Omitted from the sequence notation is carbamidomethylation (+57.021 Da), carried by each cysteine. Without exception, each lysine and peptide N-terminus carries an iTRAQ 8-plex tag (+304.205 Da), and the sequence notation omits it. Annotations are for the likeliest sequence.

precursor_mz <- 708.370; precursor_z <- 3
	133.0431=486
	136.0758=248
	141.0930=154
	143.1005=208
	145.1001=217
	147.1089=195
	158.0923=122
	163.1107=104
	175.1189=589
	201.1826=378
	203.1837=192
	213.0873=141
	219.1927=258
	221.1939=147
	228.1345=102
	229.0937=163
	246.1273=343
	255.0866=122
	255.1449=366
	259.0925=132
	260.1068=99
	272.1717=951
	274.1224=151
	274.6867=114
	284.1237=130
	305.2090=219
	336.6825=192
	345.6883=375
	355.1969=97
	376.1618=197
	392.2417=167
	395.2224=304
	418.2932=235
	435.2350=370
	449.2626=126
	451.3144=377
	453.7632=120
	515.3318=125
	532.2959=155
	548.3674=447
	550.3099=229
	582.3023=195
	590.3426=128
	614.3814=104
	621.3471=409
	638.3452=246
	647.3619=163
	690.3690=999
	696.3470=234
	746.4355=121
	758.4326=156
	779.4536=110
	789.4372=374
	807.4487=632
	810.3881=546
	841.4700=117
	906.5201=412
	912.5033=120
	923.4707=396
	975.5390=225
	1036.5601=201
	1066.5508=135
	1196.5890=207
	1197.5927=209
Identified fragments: 175.1189 = y(1), 133.0431 = C(cam) immonium, 418.2932 = b(1), 647.3619 = b(4), 758.4326 = y(7), 590.3426 = b(3), 515.3318 = y(5), 158.0923 = y(1)-NH3, 746.4355 = b(5), 912.5033 = y(9)-CH4SO, 841.4700 = y(8)-CH4SO
Best hit: LGN[Deamidated]GVQCLAM[Oxidation]GWGLLGR
P(correct): 0.70
Could also be: none of these, probability 0.30
Observed mass: 2122.088 Da

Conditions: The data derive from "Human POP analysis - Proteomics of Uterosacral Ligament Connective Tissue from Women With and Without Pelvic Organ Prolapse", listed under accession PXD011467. In terms of species, the sample is from Homo sapiens. Sample details: material: uterosacral ligament connective tissue. The protein sample was treated with trypsin for digestion. Analysis was carried out on Q Exactive.